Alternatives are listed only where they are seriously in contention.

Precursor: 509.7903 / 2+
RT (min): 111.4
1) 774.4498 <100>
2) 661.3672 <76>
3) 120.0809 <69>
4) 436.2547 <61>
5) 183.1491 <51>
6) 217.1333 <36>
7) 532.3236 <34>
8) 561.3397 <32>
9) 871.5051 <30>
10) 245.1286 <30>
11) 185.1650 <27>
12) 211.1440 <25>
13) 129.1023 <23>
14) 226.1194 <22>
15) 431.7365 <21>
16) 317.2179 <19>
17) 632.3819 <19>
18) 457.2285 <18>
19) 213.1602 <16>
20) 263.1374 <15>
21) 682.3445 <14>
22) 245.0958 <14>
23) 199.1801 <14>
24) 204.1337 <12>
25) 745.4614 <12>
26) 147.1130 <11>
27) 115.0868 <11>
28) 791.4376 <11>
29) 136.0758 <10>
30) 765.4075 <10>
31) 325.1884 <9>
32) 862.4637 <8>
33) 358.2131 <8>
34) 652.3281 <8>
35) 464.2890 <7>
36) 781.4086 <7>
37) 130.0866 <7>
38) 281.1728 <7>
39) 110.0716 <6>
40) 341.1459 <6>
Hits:
#1 FPLEIRPF: very strong, 99%
Monoisotopic mass: 1017.5648 Da
Error: +1.3 ppm
Bonds covered: 5 of 7
Peptide ends: one end was not made by the enzyme
Labelled peaks:
1) 774.4498 <100> [y6]
2) 661.3672 <76> [y5]
3) 120.0809 <69> [F immonium]
4) 436.2547 <61> [y7++]
5) 183.1491 <51> [internal-PL-CO]
6) 217.1333 <36> [a2]
7) 532.3236 <34> [y4]
8) 561.3397 <32> [unassigned]
9) 871.5051 <30> [y7]
10) 245.1286 <30> [b2]
11) 185.1650 <27> [unassigned]
12) 211.1440 <25> [internal-PL]
13) 129.1023 <23> [unassigned]
14) 226.1194 <22> [unassigned]
15) 431.7365 <21> [unassigned]
16) 317.2179 <19> [unassigned]
17) 632.3819 <19> [unassigned]
18) 457.2285 <18> [unassigned]
19) 213.1602 <16> [unassigned]
20) 263.1374 <15> [y2]
21) 682.3445 <14> [unassigned]
22) 245.0958 <14> [unassigned]
23) 199.1801 <14> [unassigned]
24) 204.1337 <12> [unassigned]
25) 745.4614 <12> [unassigned]
26) 147.1130 <11> [unassigned]
27) 115.0868 <11> [unassigned]
28) 791.4376 <11> [unassigned]
29) 136.0758 <10> [unassigned]
30) 765.4075 <10> [unassigned]
31) 325.1884 <9> [unassigned]
32) 862.4637 <8> [unassigned]
33) 358.2131 <8> [b3]
34) 652.3281 <8> [unassigned]
35) 464.2890 <7> [unassigned]
36) 781.4086 <7> [unassigned]
37) 130.0866 <7> [unassigned]
38) 281.1728 <7> [unassigned]
39) 110.0716 <6> [unassigned]
40) 341.1459 <6> [unassigned]

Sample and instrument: Protease used: trypsin. The fragmentation method was HCD.